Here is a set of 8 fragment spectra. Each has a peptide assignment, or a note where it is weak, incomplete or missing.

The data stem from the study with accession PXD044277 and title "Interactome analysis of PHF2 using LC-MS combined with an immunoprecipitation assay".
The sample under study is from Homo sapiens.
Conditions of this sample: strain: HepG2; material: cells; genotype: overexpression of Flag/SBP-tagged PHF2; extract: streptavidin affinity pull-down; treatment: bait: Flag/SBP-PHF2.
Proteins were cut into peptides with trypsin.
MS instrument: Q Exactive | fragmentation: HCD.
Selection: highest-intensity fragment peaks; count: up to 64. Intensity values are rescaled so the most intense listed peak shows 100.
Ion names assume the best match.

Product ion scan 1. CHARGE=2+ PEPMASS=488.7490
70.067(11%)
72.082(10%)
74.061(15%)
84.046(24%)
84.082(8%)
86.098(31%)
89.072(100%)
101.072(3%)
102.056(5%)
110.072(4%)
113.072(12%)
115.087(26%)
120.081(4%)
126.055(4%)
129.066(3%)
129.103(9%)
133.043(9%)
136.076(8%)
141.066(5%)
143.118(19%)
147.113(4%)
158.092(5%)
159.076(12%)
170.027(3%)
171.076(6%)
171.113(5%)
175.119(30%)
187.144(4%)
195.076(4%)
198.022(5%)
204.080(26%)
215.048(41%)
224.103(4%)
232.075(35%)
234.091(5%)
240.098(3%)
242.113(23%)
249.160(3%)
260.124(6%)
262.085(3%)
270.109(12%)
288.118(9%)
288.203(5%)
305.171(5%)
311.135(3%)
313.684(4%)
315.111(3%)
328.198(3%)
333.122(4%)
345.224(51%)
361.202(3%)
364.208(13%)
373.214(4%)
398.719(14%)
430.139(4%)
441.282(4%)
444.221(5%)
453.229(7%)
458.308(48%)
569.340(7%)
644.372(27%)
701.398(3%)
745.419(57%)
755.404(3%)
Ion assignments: y1 (175.119); y2 (288.203); y3 (345.224); y4 (458.308); y5 (644.372); y6 (745.419); y6(2+) (373.214); y7(2+) (453.229); b2 (232.075); b3 (333.122); y1-NH3 (158.092); y3-NH3 (328.198); y4-NH3 (441.282); y5-H2O(2+) (313.684); y6-H2O(2+) (364.208); y7-H2O(2+) (444.221); b3-H2O (315.111); a2 (204.080); int(LG-CO) (143.118); int(LG) (171.113); int(C(cam)T-CO) (234.091); int(TE(cam)-CO) (260.124); int(C(cam)T) (262.085); int(TE(cam)-H2O) (270.109); int(TE(cam)) (288.118); immonium L/I (86.098); immonium C(cam) (133.043)
Ranking: {"AC(cam)TE(cam)LGIR": "fairly high, 90%"}
Modifications: carbamidomethylation on C2 and carbamidomethylation on E4
Cleavages seen: 7 of 7
Source protein: Pyruvate carboxylase, mitochondrial (PC, P11498)
Location: 55-62

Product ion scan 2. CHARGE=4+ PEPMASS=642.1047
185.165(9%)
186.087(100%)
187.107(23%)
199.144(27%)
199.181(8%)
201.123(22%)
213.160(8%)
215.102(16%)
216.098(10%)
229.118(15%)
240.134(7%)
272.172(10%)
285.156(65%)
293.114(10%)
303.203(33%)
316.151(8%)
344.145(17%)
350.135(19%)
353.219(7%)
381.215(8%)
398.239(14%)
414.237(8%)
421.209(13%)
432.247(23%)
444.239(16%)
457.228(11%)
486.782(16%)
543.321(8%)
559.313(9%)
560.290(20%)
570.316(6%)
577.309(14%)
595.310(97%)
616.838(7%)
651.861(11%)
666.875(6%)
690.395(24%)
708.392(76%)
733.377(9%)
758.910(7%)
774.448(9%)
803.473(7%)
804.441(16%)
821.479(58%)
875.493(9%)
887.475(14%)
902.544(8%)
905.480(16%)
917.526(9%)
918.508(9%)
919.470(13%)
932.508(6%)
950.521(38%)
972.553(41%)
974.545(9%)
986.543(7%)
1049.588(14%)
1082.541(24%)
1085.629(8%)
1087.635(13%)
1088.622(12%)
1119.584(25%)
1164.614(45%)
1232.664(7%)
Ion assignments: y3 (303.203); y4 (432.247); y5 (595.310); y6 (708.392); y7 (821.479); y8 (950.521); y9 (1049.588); y10 (1164.614); b2 (186.087); b3 (285.156); b4 (398.239); b9 (974.545); b10 (1087.635); b12(2+) (651.861); b14(2+) (758.910); y4-H2O (414.237); y7-H2O (803.473); y8-H2O (932.508); b4-NH3 (381.215); int(VL-CO) (185.165); int(VD-CO) (187.107); int(TV) (201.123); int(VL) (213.160); int(VD) (215.102); int(NT) (216.098); int(VE) (229.118); int(YE) (293.114); int(TVD) (316.151); int(DVE) (344.145); int(YEG) (350.135); int(DVEL) (457.228); int(PAH(cam)TL) (577.309); int(PAH(cam)TLL) (690.395)
Ranking: {"GQVLPAH(cam)TLLNTVDVELIYEGVK": "low, 45%"}

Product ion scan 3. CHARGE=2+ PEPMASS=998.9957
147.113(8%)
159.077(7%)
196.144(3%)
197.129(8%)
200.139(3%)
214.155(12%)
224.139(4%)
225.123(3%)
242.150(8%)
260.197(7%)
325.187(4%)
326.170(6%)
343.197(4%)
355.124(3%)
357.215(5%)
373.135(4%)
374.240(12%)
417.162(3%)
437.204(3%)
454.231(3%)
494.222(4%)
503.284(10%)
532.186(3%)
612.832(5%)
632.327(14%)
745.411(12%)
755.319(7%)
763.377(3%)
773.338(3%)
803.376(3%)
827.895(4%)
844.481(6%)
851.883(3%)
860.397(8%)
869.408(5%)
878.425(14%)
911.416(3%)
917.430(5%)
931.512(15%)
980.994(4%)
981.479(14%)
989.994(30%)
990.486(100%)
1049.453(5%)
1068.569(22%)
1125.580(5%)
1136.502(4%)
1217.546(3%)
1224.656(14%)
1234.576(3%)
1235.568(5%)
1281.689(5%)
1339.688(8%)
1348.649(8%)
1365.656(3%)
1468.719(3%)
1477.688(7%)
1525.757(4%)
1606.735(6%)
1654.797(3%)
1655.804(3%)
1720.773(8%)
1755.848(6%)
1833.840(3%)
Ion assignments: y1 (147.113); y2 (260.197); y3 (374.240); y4 (503.284); y5 (632.327); y6 (745.411); y7 (844.481); y8 (931.512); y9 (1068.569); y11 (1224.656); y11(2+) (612.832); y12 (1339.688); y13 (1525.757); y13(2+) (763.377); y14 (1654.797); y14(2+) (827.895); y15 (1755.848); y15(2+) (878.425); b2 (242.150); b3 (343.197); b6 (773.338); b12 (1365.656); b15(2+) (869.408); y3-NH3 (357.215); b2-H2O (224.139); b2-NH3 (225.123); b3-H2O (325.187); b3-NH3 (326.170); b4-H2O (454.231); b6-H2O (755.319); b8-H2O (911.416); b9-NH3 (1049.453); b10-NH3 (1136.502); b11-H2O (1234.576); b11-NH3 (1235.568); b12-NH3 (1348.649); b13-NH3 (1477.688); b14-NH3 (1606.735); b14-H2O(2+) (803.376); b15-NH3 (1720.773); b15-H2O(2+) (860.397); b16-NH3 (1833.840); b16-NH3(2+) (917.430); a2 (214.155); precursor-H2O(2+) (989.994); precursor-NH3(2+) (990.486); int(EEN-H2O) (355.124); int(EEN) (373.135); int(TEE(cam)) (417.162); int(TEE(cam)D) (532.186); y14 M+1 (1655.804)
Ranking: {"QLTEE(cam)DGVHSVIEENIK": "medium, 75%"}

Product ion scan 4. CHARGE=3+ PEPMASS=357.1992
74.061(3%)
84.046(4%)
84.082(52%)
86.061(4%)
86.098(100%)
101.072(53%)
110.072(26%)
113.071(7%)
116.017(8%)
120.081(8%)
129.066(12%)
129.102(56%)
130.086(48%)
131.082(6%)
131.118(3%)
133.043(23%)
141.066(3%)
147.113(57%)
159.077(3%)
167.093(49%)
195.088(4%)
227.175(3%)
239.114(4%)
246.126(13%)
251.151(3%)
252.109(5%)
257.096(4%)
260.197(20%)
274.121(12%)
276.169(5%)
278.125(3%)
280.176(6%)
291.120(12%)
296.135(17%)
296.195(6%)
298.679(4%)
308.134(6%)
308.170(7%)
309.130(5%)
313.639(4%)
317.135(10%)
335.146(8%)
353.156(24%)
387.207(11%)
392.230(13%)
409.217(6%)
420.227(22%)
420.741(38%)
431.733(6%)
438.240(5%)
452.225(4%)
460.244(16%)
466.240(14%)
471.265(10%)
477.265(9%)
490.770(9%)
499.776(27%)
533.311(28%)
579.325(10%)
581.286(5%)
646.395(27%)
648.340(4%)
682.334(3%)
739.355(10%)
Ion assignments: y1 (147.113); y1(2+) (74.061); y2 (260.197); y3 (420.227); y4 (533.311); y5 (646.395); y6(2+) (420.741); y7(2+) (471.265); y8(2+) (499.776); b2 (129.066); y1-H2O (129.102); y1-NH3 (130.086); y8-H2O(2+) (490.770); a2 (101.072); int(GT-CO) (131.082); int(GT-H2O) (141.066); int(GT) (159.077); int(IL) (227.175); int(LC(cam)-CO) (246.126); int(LC(cam)) (274.121); int(TH(cam)-H2O) (278.125); int(H(cam)I-CO) (280.176); int(TH(cam)) (296.135); int(H(cam)I) (308.170); int(GTH(cam)-H2O) (335.146); int(GTH(cam)) (353.156); int(ILC(cam)) (387.207); int(TH(cam)I) (409.217); int(GTH(cam)I) (466.240); int(H(cam)ILC(cam)) (581.286); immonium K-NH3 (84.082); immonium L/I (86.098); immonium H (110.072); immonium C(cam) (133.043)
Ranking: {"AGTH(cam)ILC(cam)IK": "medium, 70%"}

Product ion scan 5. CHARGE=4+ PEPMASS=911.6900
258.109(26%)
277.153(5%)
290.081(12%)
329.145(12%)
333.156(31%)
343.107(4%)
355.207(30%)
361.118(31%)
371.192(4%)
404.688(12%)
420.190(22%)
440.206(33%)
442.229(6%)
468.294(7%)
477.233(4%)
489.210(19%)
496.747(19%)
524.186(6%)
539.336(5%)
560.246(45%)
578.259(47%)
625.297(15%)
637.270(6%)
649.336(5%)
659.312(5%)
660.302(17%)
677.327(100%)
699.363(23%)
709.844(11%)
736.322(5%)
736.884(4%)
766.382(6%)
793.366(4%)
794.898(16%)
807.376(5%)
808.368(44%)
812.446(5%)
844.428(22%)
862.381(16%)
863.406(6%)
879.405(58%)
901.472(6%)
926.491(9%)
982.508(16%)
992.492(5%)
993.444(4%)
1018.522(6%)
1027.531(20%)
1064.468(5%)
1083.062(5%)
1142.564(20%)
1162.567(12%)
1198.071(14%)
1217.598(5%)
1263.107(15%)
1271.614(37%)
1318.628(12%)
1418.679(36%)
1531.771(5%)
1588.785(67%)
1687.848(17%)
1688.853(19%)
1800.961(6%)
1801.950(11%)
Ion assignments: y3 (355.207); y4 (468.294); y5 (539.336); y6 (699.363); y7 (812.446); y8 (926.491); y9 (1027.531); y10 (1142.564); y11 (1271.614); y12 (1418.679); y12(2+) (709.844); y13 (1531.771); y13(2+) (766.382); y14 (1588.785); y14(2+) (794.898); y15 (1687.848); y15(2+) (844.428); y16 (1800.961); y17(2+) (982.508); y20(2+) (1162.567); y21(2+) (1198.071); b2 (333.156); b3 (420.190); b5 (578.259); b6 (677.327); b7 (808.368); b8 (879.405); b9 (992.492); b4-H2O (489.210); b5-H2O (560.246); b6-H2O (659.312); b6-NH3 (660.302); b8-NH3 (862.381); a6 (649.336); int(QE) (258.109); int(C(cam)E) (290.081); int(QEA) (329.145); int(EAC(cam)-H2O) (343.107); int(EAC(cam)) (361.118); int(LQE) (371.192); int(ALQE) (442.229); int(EAYL) (477.233); int(C(cam)EAY) (524.186); y15 M+1 (1688.853); y16 M+1 (1801.950)
Ranking: {"(cam)-FQSSAVMALQEAC(cam)EAYLVGLFEDTNLC(cam)AIHAK": "medium, 75%"}

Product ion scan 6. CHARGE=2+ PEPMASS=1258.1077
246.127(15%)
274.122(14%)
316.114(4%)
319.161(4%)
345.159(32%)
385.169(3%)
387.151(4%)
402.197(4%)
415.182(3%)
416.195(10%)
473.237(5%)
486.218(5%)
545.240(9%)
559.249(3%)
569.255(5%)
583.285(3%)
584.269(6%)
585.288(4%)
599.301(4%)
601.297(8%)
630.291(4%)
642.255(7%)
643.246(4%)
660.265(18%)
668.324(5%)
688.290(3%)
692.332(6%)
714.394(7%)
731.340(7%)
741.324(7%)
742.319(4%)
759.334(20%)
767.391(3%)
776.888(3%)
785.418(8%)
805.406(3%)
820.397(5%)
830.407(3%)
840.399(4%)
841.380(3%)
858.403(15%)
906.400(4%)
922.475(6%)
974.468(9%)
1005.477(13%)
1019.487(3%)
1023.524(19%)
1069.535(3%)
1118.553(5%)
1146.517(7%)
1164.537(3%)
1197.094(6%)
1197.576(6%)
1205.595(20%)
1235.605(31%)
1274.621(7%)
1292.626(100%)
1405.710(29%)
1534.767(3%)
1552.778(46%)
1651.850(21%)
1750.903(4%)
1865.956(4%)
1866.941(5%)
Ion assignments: y3 (319.161); b2 (274.122); b3 (345.159); b4 (416.195); b5 (545.240); b6 (660.265); b7 (759.334); b8 (858.403); b9 (1005.477); b10 (1118.553); y15-H2O(2+) (820.397); b6-H2O (642.255); b7-H2O (741.324); b8-H2O (840.399); a2 (246.127); a7 (731.340); a8 (830.407); int(AED) (316.114); int(AAED) (387.151); int(AEDV) (415.182); int(PDTH(cam)AI) (692.332)
Ranking: {"C(cam)LAAEDVVFIGPDTH(cam)AIQAMGDK": "low, 40%", "C(cam)LAAEDVVFIGPD(cam)THAIQAMGDK": "very low, 10%", "C(cam)LAAEDVVFIGPDTHAIQAM(cam)GDK": "very low, 10%", "C(cam)LAAEDVVFIGPDTHAIQAMGD(cam)K": "very low, 10%"}

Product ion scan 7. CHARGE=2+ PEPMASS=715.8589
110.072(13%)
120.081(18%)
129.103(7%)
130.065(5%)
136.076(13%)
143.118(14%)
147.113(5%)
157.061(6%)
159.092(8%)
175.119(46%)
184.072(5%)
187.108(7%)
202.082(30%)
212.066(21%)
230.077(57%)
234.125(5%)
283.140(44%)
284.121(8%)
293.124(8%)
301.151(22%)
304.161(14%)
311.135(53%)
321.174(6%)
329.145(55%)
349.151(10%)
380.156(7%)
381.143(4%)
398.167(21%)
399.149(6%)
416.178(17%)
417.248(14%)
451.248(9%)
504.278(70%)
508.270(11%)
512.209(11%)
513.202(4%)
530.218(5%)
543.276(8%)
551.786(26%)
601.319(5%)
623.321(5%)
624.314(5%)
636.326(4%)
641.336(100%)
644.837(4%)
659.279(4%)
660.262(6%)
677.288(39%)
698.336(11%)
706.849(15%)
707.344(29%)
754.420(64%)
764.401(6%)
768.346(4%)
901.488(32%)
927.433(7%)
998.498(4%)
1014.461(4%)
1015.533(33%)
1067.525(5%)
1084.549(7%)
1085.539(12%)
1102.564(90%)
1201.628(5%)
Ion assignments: y1 (175.119); y2 (304.161); y3 (417.248); y4 (504.278); y5 (641.336); y6 (754.420); y7 (901.488); y7(2+) (451.248); y8 (1015.533); y8(2+) (508.270); y9 (1102.564); y9(2+) (551.786); y10 (1201.628); y10(2+) (601.319); y11(2+) (644.837); b2 (230.077); b3 (329.145); b4 (416.178); b5 (530.218); b6 (677.288); b8 (927.433); b9 (1014.461); y5-H2O (623.321); y5-NH3 (624.314); y8-NH3 (998.498); y9-H2O (1084.549); y9-NH3 (1085.539); y9-NH3(2+) (543.276); y11-NH3(2+) (636.326); b2-H2O (212.066); b3-H2O (311.135); b4-H2O (398.167); b4-NH3 (399.149); b5-H2O (512.209); b6-H2O (659.279); b6-NH3 (660.262); a2 (202.082); a3 (301.151); precursor-H2O(2+) (706.849); precursor-NH3(2+) (707.344); int(SV) (187.108); int(SNF) (349.151); immonium H (110.072); immonium F (120.081)
Ranking: {"(fo)-NSVSNFLHSLER": "fairly high, 90%"}
Modifications: formylation on the N-terminus
Cleavages seen: 11 of 11
Source protein: Acetyl-CoA carboxylase 1 (ACACA, Q13085)
Location: 646-657

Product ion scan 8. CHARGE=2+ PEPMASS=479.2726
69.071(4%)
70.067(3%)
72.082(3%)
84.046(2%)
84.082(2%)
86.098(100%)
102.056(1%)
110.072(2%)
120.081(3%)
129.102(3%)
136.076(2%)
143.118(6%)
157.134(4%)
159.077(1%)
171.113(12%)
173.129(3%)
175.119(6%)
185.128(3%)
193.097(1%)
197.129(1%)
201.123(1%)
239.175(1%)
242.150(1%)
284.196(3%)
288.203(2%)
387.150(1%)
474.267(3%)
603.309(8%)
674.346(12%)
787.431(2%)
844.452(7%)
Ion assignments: y1 (175.119); y2 (288.203); y3 (474.267); y4 (603.309); y5 (674.346); y6 (787.431); y7 (844.452); b2 (171.113); b3 (284.196); a2 (143.118); int(LA-CO) (157.134); int(LA) (185.128); int(GLA) (242.150); int(AEE(cam)) (387.150); immonium E-H2O (84.046); immonium L/I (86.098); immonium E (102.056)
Ranking: {"IGLAEE(cam)IR": "medium, 70%"}